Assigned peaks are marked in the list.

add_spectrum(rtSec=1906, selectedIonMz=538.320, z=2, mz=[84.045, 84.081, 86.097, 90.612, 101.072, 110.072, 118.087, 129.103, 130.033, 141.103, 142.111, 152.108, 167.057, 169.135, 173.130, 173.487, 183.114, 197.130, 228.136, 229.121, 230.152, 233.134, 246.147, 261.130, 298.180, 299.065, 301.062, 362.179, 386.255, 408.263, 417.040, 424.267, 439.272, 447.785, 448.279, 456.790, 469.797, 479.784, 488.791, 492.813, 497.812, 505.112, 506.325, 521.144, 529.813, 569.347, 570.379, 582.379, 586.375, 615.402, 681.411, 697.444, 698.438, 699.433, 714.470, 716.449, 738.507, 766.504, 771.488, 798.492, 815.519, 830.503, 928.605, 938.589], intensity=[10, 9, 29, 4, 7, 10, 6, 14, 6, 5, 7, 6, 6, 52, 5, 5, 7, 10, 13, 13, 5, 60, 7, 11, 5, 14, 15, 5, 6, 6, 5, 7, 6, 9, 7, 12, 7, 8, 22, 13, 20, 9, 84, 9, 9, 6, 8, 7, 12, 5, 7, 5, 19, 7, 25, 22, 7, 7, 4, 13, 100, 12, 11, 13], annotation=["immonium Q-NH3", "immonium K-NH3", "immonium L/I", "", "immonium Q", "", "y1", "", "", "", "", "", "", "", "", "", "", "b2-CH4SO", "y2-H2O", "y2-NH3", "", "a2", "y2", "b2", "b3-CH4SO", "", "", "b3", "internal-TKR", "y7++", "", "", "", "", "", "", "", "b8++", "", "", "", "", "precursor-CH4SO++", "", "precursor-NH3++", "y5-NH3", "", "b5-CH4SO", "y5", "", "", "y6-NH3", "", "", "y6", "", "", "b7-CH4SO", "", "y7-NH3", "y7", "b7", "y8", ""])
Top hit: M[+15.9949]ITKRLAQV
Probability correct: 99%
Calculated monoisotopic mass: 1074.6220 Da
Explained intensity: 57%
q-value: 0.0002
Measured neutral mass: 1074.625 Da

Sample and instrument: In terms of species, the sample is from Homo sapiens. The analysis was done without digesting the sample with a protease. The instrument was Orbitrap Fusion, and the fragmentation method was HCD.